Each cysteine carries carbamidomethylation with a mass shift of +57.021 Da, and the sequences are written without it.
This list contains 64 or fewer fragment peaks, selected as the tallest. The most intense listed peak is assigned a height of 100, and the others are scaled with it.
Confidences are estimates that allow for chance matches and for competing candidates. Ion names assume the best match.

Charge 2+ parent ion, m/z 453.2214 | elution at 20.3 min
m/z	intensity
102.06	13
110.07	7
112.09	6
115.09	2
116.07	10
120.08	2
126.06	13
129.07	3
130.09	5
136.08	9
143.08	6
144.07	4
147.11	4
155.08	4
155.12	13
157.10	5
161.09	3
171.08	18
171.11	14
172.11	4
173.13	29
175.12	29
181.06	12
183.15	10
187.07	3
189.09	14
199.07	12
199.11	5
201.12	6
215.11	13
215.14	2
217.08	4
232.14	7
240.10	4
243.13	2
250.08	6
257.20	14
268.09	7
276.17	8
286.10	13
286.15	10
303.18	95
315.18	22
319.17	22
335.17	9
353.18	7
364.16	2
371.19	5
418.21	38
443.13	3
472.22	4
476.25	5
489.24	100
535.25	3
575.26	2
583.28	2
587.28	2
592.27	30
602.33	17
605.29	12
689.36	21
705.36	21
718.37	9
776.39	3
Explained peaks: y1 175.12 | y2 232.14 | y3 303.18 | y4 418.21 | y5 489.24 | y6 602.33 | y7 689.36 | y8 776.39 | b2 217.08 | y2-NH3 215.11 | y3-NH3 286.15 | y5-NH3 472.22 | b2-H2O 199.07 | b3-H2O 286.10 | a1 102.06 | a2 189.09 | internal AG 129.07 | internal SI-CO 173.13 | internal AD 187.07 | internal SI 201.12 | internal IADA 371.19 | Imm-R-NH3 112.09
First choice: ESSIADAGR
Probability: 0.99
PTMs: none
Formula: C35H60N12O16
Calculated mass: 904.4250 Da
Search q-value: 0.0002
Measured neutral mass: 904.428 Da

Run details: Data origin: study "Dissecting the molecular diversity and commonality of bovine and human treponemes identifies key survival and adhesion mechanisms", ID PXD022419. Experimental condition: organism: Treponema sp. T19; material: cell pellet. The protein sample was treated with trypsin for digestion. Analysis was carried out on Q Exactive.